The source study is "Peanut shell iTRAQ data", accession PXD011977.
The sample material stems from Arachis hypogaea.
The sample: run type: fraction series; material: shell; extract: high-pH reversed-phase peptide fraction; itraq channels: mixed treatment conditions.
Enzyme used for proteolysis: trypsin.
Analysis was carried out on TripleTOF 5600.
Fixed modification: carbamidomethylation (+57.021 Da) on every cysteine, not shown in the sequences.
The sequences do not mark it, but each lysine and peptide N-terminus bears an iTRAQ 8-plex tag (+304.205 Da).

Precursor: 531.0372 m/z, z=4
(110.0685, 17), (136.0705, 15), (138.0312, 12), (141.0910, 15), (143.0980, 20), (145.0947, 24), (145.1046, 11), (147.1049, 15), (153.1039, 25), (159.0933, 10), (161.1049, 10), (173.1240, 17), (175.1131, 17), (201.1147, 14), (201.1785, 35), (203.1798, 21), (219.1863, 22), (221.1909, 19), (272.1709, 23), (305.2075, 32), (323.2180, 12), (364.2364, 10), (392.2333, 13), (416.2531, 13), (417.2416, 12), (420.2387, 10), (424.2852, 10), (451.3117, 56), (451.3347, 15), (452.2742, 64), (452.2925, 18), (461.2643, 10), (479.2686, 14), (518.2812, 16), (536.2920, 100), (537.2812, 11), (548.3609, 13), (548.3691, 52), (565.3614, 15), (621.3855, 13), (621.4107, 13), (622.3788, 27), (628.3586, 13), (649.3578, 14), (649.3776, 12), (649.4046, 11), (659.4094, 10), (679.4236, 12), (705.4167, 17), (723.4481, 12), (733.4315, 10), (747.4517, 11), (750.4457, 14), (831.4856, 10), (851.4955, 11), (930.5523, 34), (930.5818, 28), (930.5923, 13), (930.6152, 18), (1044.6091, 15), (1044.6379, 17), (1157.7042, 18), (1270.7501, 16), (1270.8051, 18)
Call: FIGTAGAASTMM(ox)NPK, 60%; or FIGTAGAASTM(ox)MNPK, 40%
Ions assigned (best match):
(110.0685, 17) unknown, (136.0705, 15) unknown, (138.0312, 12) unknown, (141.0910, 15) unknown, (143.0980, 20) unknown, (145.0947, 24) unknown, (145.1046, 11) unknown, (147.1049, 15) unknown, (153.1039, 25) unknown, (159.0933, 10) unknown, (161.1049, 10) unknown, (173.1240, 17) unknown, (175.1131, 17) unknown, (201.1147, 14) unknown, (201.1785, 35) unknown, (203.1798, 21) unknown, (219.1863, 22) unknown, (221.1909, 19) unknown, (272.1709, 23) unknown, (305.2075, 32) unknown, (323.2180, 12) unknown, (364.2364, 10) unknown, (392.2333, 13) unknown, (416.2531, 13) unknown, (417.2416, 12) unknown, (420.2387, 10) unknown, (424.2852, 10) a1+, (451.3117, 56) y1+, (451.3347, 15) unknown, (452.2742, 64) b1+, (452.2925, 18) unknown, (461.2643, 10) unknown, (479.2686, 14) unknown, (518.2812, 16) unknown, (536.2920, 100) unknown, (537.2812, 11) unknown, (548.3609, 13) unknown, (548.3691, 52) y2+, (565.3614, 15) b2+, (621.3855, 13) unknown, (621.4107, 13) unknown, (622.3788, 27) b3+, (628.3586, 13) unknown, (649.3578, 14) unknown, (649.3776, 12) unknown, (649.4046, 11) unknown, (659.4094, 10) unknown, (679.4236, 12) unknown, (705.4167, 17) b4-H2O+, (723.4481, 12) b4+, (733.4315, 10) unknown, (747.4517, 11) unknown, (750.4457, 14) unknown, (831.4856, 10) unknown, (851.4955, 11) b6+, (930.5523, 34) unknown, (930.5818, 28) unknown, (930.5923, 13) unknown, (930.6152, 18) unknown, (1044.6091, 15) unknown, (1044.6379, 17) unknown, (1157.7042, 18) unknown, (1270.7501, 16) unknown, (1270.8051, 18) unknown